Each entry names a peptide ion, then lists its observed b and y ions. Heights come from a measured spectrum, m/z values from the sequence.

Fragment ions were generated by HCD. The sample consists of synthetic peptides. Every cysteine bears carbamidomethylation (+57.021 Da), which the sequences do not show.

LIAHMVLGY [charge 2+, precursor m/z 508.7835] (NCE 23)
182.0812 <603> [y1+]
227.1754 <74> [b2+]
239.1026 <999> [y2+]
298.2125 <4> [b3+]
333.1938 <21> [b6++]
352.1867 <187> [y3+]
389.7358 <22> [b7++]
418.2466 <39> [b8++]
435.2714 <28> [b4+]
451.2551 <10> [y4+]
452.2415 <4> [y8++]
566.3119 <86> [b5+]
582.2956 <10> [y5+]
665.3803 <492> [b6+]
719.3545 <9> [y6+]
778.4644 <762> [b7+]
790.3916 <168> [y7+]
835.4858 <499> [b8+]
903.4757 <22> [y8+]

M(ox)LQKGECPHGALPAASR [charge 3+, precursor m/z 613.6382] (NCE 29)
175.1190 <111> [y1+]
261.1267 <191> [b2+]
333.1881 <36> [y3+]
389.1853 <242> [b3+]
440.2434 <154> [y9++]
488.7698 <223> [y10++]
501.2780 <877> [y5+]
549.2469 <265> [b9++]
568.7851 <225> [y11++]
577.7577 <255> [b10++]
633.3064 <62> [y12++]
661.8171 <966> [y13++]
669.8183 <398> [b12++]
685.3992 <227> [y7+]
703.3444 <84> [b6+]
725.8646 <976> [y14++]
742.4206 <999> [y8+]
753.8632 <52> [b14++]
789.3818 <49> [b15++]
789.8939 <454> [y15++]
863.3750 <187> [b7+]
879.4796 <126> [y9+]
976.5323 <128> [y10+]

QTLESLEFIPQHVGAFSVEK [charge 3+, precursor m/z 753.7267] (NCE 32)
147.1128 <194> [y1+]
230.1135 <206> [b2+]
276.1554 <127> [y2+]
343.1976 <73> [b3+]
375.2238 <44> [y3+]
462.2558 <162> [y4+]
472.2402 <62> [b4+]
487.2587 <141> [y9++]
551.2880 <44> [y10++]
599.8144 <809> [y11++]
609.3243 <58> [y5+]
656.3564 <108> [y12++]
680.3614 <56> [y6+]
729.8906 <57> [y13++]
737.3828 <458> [y7+]
794.4119 <111> [y14++]
801.3989 <59> [b7+]
836.4512 <202> [y8+]
850.9540 <122> [y15++]
894.4700 <141> [y16++]
973.5101 <310> [y9+]
1101.5687 <55> [y10+]
1198.6215 <999> [y11+]
1458.7739 <76> [y13+]

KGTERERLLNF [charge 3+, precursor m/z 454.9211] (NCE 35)
166.0863 <90> [y1+]
186.1237 <2> [b2+]
280.1292 <27> [y2+]
286.6612 <2> [b5++]
351.1825 <5> [b6++]
393.2133 <2> [y3+]
416.2140 <4> [b4+]
429.2330 <10> [b7++]
474.2747 <39> [y7++]
485.7751 <5> [b8++]
538.7960 <10> [y8++]
542.3171 <17> [b9++]
589.3198 <73> [y9++]
599.3386 <53> [b10++]
617.8306 <999> [y10++]
662.3984 <11> [y5+]
701.3577 <2> [b6+]
791.4410 <9> [y6+]

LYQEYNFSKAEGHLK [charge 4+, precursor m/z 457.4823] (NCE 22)
147.1128 <92> [y1+]
227.6423 <51> [y4++]
260.1969 <62> [y2+]
277.1547 <542> [b2+]
327.6821 <57> [y6++]
339.5223 <67> [y9+++]
377.5366 <52> [y10+++]
391.7296 <106> [y7++]
397.2558 <13> [y3+]
405.2133 <130> [b3+]
431.8911 <171> [y11+++]
435.2456 <490> [y8++]
454.2773 <100> [y4+]
474.9052 <62> [y12+++]
508.7798 <853> [y9++]
517.5914 <999> [y13+++]
523.2440 <17> [b13+++]
534.2559 <366> [b4+]
560.9387 <80> [b14+++]
565.8013 <866> [y10++]
571.9459 <659> [y14+++]
583.3198 <59> [y5+]
647.3329 <332> [y11++]
654.3569 <168> [y6+]
697.3192 <68> [b5+]
711.8542 <308> [y12++]
775.8835 <75> [y13++]
811.3621 <35> [b6+]
869.4839 <26> [y8+]

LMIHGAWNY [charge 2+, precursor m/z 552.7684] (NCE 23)
182.0812 <723> [y1+]
245.1318 <113> [b2+]
296.1241 <338> [y2+]
358.2159 <11> [b3+]
405.2100 <85> [b7++]
462.2314 <448> [b8++]
482.2034 <74> [y3+]
495.2748 <90> [b4+]
552.2963 <252> [b5+]
610.2620 <29> [y5+]
623.3334 <289> [b6+]
747.3209 <48> [y6+]
809.4127 <533> [b7+]
860.4050 <167> [y7+]
923.4556 <999> [b8+]
991.4454 <54> [y8+]

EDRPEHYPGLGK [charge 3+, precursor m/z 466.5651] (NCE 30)
147.1128 <200> [y1+]
204.1343 <164> [y2+]
236.1499 <173> [y5++]
317.2183 <86> [y3+]
317.6816 <23> [y6++]
374.2398 <138> [y4+]
382.6697 <662> [b6++]
386.2110 <36> [y7++]
401.1779 <62> [b3+]
464.2014 <187> [b7++]
471.2926 <999> [y5+]
499.2587 <15> [y9++]
541.2385 <168> [b9++]
577.3093 <45> [y10++]
597.7805 <19> [b10++]
626.2913 <60> [b11++]
627.2733 <319> [b5+]
634.3559 <162> [y6+]
634.8228 <49> [y11++]
764.3322 <656> [b6+]
927.3955 <153> [b7+]

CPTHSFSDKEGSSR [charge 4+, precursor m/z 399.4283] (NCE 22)
175.1190 <45> [y1+]
248.6023 <194> [b4++]
262.1510 <74> [y2+]
292.1183 <119> [b5++]
332.1747 <209> [y6++]
367.1720 <75> [y10+++]
389.6881 <81> [y7++]
397.1696 <179> [b10+++]
406.2045 <468> [y4+]
412.8583 <95> [y11+++]
433.2041 <999> [y8++]
446.5409 <385> [y12+++]
466.6820 <53> [b8++]
478.8918 <965> [y13+++]
496.1973 <95> [b4+]
506.7383 <326> [y9++]
535.2471 <184> [y5+]
550.2543 <433> [y10++]
583.2293 <62> [b5+]
618.7838 <65> [y11++]
669.3077 <62> [y12++]
932.3567 <36> [b8+]

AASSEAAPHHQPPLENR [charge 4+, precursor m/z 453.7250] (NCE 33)
143.0815 <382> [b2+]
175.1190 <67> [y1+]
230.1135 <38> [b3+]
289.1619 <225> [y2+]
314.6743 <81> [y5++]
363.2007 <329> [y6++]
408.8793 <35> [y10+++]
418.2045 <202> [y3+]
446.1881 <39> [b5+]
456.2373 <15> [y12+++]
495.7594 <160> [y8++]
517.2253 <19> [b6+]
528.2622 <23> [y14+++]
531.2885 <163> [y4+]
544.2494 <24> [b11++]
564.2889 <204> [y9++]
612.8152 <522> [y10++]
628.3413 <450> [y5+]
648.3338 <195> [y11++]
683.8524 <434> [y12++]
725.3940 <999> [y6+]
748.3737 <226> [y13++]
791.8896 <126> [y14++]
853.4526 <186> [y7+]
990.5115 <215> [y8+]
1127.5704 <34> [y9+]
1224.6232 <21> [y10+]

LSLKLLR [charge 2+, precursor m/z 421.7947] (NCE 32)
175.1190 <378> [y1+]
201.1234 <256> [b2+]
265.1947 <154> [y4++]
288.2030 <143> [y2+]
321.7367 <285> [y5++]
365.2527 <745> [y6++]
401.2871 <707> [y3+]
442.3024 <54> [b4+]
529.3820 <999> [y4+]
642.4661 <446> [y5+]
729.4981 <617> [y6+]

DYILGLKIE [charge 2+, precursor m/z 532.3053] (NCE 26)
148.0604 <125> [y1+]
261.1445 <99> [y2+]
279.0975 <939> [b2+]
336.7182 <13> [y6++]
389.2395 <172> [y3+]
392.1816 <805> [b3+]
393.2602 <121> [y7++]
402.2367 <6> [b7++]
474.7919 <6> [y8++]
502.3235 <82> [y4+]
505.2657 <104> [b4+]
559.3450 <949> [y5+]
562.2871 <78> [b5+]
672.4291 <999> [y6+]
675.3712 <84> [b6+]
785.5131 <332> [y7+]
803.4662 <18> [b7+]
916.5502 <89> [b8+]